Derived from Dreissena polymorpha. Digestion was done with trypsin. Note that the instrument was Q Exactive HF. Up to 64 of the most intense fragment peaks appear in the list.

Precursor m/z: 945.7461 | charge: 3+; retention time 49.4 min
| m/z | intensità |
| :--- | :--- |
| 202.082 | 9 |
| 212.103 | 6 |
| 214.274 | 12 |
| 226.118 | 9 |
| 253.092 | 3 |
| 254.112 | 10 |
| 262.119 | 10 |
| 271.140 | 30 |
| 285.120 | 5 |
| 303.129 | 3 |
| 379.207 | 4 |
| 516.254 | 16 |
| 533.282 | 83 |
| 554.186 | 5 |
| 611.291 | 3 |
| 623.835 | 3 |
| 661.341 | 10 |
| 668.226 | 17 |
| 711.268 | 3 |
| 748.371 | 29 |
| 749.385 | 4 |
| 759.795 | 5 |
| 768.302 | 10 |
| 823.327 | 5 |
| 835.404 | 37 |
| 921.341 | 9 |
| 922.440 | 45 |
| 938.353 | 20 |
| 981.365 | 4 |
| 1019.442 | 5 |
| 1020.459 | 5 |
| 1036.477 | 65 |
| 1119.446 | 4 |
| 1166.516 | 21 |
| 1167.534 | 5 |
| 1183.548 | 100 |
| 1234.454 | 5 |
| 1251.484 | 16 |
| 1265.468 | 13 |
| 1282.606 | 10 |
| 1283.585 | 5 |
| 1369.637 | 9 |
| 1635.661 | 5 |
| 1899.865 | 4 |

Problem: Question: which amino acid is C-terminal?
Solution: Arginine, symbol R.

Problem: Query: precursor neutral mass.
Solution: It comes to 2834.216 Da, via (m/z − 1.00728) × 3.

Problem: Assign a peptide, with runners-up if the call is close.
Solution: NGVNGDEHDPTDTNSVFNSSSQPGGFR, probability 0.99

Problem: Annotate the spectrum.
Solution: 202.08 = NS internal; 212.10 = PGG internal; 226.12 = QP internal; 253.09 = HD internal; 254.11 = b3-NH3; 262.12 = FN internal; 271.14 = b3; 285.12 = TNS-H2O internal; 303.13 = TNS internal; 379.21 = y3; 516.25 = y5-NH3; 533.28 = y5; 661.34 = y6; 748.37 = y7; 768.30 = b15-H2O(2+); 823.33 = b8; 835.40 = y8; 921.34 = b9-NH3; 922.44 = y9; 938.35 = b9; 1019.44 = y10-NH3; 1036.48 = y10; 1119.45 = b11-NH3; 1166.52 = y11-NH3; 1183.55 = y11; 1234.45 = b12-NH3; 1251.48 = b12; 1282.61 = y12; 1369.64 = y13; 1635.66 = b16-NH3

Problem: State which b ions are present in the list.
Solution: b3, b8, b9 and b12.